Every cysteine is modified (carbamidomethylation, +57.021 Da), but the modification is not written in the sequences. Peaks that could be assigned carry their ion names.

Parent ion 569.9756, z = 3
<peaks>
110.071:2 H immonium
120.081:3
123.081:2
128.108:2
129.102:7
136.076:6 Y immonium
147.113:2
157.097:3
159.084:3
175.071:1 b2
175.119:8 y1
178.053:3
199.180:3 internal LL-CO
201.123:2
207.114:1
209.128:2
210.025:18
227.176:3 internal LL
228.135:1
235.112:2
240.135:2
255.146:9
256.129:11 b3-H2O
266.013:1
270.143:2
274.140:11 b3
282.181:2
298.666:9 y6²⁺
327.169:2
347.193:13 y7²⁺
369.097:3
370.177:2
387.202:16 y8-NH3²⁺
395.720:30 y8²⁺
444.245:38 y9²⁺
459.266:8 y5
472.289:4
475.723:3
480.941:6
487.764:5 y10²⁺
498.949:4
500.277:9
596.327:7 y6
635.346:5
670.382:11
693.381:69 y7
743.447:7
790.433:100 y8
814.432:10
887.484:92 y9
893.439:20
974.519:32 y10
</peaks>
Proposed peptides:
#1 SSVLLAYSPPPHAAAAR 99%
Modifications: none | Mass error: -3.2 ppm | Intensity explained: 75% | Cleavages seen: 9 of 16 | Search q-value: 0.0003 | From protein: Uncharacterized protein (CHLRE_08g358552v5, A0A2K3DG91) | Protein's organism: Chlamydomonas reinhardtii | Observed mass: 1706.905 Da | Residues the ladder does not order: L4-Y7

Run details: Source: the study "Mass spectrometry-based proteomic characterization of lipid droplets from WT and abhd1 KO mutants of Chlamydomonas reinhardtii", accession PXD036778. Source organism: Chlamydomonas reinhardtii. Lipid droplets were isolated from nitrogen-starved Chlamydomonas reinhardtii wild type and two abhd1 insertional knockout mutants. Label-free proteomics compares the LD protein composition between the mutants and wild type, with three replicates each. Sample details: material: isolated lipid droplets; treatment: nitrogen starvation; genotype: wild type. The protein sample was treated with trypsin for digestion. MS instrument: Q Exactive HF.